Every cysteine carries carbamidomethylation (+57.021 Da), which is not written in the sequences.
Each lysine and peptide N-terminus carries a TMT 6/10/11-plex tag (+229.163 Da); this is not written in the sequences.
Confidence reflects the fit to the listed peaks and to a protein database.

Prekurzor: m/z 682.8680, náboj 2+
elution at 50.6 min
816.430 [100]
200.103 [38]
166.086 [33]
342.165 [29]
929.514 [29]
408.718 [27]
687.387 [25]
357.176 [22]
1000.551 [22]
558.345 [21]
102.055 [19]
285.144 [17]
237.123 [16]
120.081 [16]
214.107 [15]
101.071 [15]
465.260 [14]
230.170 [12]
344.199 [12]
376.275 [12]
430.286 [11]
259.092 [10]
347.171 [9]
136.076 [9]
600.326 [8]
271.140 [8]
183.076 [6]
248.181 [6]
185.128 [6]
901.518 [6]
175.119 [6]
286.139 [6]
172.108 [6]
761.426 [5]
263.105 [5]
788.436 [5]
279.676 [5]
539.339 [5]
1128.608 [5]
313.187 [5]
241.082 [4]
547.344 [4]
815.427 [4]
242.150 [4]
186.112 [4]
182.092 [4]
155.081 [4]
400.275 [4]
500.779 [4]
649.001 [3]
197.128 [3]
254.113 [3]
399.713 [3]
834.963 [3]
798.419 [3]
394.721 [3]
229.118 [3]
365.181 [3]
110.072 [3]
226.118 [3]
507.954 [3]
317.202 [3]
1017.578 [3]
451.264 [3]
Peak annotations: 166.09 y1, 237.12 y2, 365.18 y3, 317.20 b1, 430.29 b2, 558.35 b3, 687.39 b4, 816.43 b5, 929.51 b6, 1000.55 b7, 1128.61 b8, 347.17 y3-H2O, 798.42 b5-H2O, 788.44 a5, 901.52 a6, 172.11 internal-AQ-CO, 185.13 internal-IA, 200.10 internal-AQ, 241.08 internal-EE-H2O, 242.15 internal-LQ, 259.09 internal-EE, 271.14 internal-AQA, 313.19 internal-IAQ, 101.07 immonium Q, 102.06 immonium E, 120.08 immonium F, 230.17 intact tag
Best candidate: SLQEEIAQAF
Confidence: secure
Monoisotopic mass: 1363.7186 Da | Mass error: +2.1 ppm | Cleavages seen: 9 of 9 | Protein match: Uncharacterized protein (E8L03_19445, A0ABX6NJX2) | Protein positions: 324-333 | Taxon: Oceanidesulfovibrio marinus | Precursor neutral mass: 1363.721 Da | Specificity: one end was not made by the enzyme | Order not shown by the fragments: none

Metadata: Sample: Oceanidesulfovibrio marinus. Sample conditions: run type: fraction series; strain: CS1; material: cells. Digestion enzyme: trypsin. Fragmentation was carried out by HCD, with Q Exactive Plus as the instrument.